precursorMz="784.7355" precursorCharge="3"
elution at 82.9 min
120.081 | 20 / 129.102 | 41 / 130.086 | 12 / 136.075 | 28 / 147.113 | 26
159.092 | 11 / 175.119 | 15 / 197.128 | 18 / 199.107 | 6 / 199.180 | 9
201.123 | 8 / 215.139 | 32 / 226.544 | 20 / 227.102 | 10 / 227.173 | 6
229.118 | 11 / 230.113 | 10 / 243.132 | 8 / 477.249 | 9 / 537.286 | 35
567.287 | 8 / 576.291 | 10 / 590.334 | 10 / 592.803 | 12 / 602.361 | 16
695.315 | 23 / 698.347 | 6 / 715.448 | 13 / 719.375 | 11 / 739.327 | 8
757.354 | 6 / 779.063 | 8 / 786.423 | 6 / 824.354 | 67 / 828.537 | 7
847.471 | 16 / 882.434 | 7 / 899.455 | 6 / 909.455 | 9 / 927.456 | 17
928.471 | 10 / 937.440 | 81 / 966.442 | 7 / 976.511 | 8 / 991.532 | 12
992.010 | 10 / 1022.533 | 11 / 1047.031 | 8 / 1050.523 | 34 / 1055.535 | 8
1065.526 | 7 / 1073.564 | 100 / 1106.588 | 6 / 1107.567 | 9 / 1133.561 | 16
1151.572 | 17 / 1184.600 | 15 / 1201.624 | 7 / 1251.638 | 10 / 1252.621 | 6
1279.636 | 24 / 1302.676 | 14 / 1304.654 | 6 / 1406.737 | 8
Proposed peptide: REFFDELLTQPEKELC(cam)GIK
Est. probability: 0.99
Mass error: +0.7 ppm; Matched intensity: 72%; Bonds covered: 12 of 18; Protein match: Tetratricopeptide repeat protein (Ferpe_1288, H9UCX5); Position in protein: 341-359
Interpreted peaks: 120.081 (Imm-F), 129.102 (y1-H2O), 130.086 (y1-NH3), 147.113 (y1), 197.128 (int. LT-H2O), 199.107 (int. PE-CO), 199.180 (int. LL-CO), 215.139 (int. LT), 227.102 (int. PE), 227.173 (int. LL), 230.113 (int. TQ), 243.132 (int. EL), 477.249 (y4), 537.286 (y9(2+)), 567.287 (b9-H2O(2+)), 576.291 (b9(2+)), 590.334 (y5), 592.803 (y10-NH3(2+)), 695.315 (b5), 719.375 (y6), 757.354 (int. PEKELC(cam)), 779.063 (parent-NH3(3+)), 824.354 (b6), 847.471 (y7), 937.440 (b7), 976.511 (y8), 1022.533 (a8), 1050.523 (b8), 1073.564 (y9), 1133.561 (b9-H2O), 1151.572 (b9), 1184.600 (y10-NH3), 1201.624 (y10), 1251.638 (a10), 1279.636 (b10), 1302.676 (y11)

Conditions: The origin of the sample is Fervidobacterium pennivorans DSM 9078. Sample details: strain: DSM 9078; genome: CP003260. The protease used was trypsin. The mass spectrometer was Orbitrap Exploris 480.